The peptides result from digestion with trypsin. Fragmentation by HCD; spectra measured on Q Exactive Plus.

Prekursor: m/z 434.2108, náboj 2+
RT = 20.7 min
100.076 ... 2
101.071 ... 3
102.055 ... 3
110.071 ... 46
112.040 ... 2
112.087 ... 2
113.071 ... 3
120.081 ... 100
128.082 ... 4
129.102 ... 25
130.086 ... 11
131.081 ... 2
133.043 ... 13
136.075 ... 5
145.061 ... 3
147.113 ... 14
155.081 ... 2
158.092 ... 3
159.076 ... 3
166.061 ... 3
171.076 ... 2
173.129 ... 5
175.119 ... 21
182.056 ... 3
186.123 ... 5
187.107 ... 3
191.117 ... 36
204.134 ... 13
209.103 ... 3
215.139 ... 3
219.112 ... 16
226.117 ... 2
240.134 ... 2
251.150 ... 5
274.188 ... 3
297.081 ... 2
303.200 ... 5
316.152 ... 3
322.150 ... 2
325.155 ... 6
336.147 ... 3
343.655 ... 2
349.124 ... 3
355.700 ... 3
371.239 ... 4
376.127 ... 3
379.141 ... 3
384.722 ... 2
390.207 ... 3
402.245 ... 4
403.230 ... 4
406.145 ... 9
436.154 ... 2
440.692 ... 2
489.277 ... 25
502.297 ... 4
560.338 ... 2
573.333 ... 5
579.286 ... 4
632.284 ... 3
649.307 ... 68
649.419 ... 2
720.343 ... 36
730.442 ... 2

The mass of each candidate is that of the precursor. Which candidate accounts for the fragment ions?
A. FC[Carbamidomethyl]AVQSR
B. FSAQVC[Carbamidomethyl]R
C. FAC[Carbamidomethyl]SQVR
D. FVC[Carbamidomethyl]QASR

Answer: C

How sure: firm, 99%
Fragment annotation:
120.081: imm F
649.307: y5
720.343: y6
191.117: a2
489.277: y4
175.119: y1
219.112: b2
133.043: imm C(cam)
325.155: y5++
402.245: y3
274.188: y2
316.152: y5-H2O++
158.092: y1-NH3
101.071: imm Q
376.127: internal-C[Carbamidomethyl]SQ
632.284: y5-NH3
379.141: b3
112.087: imm R-NH3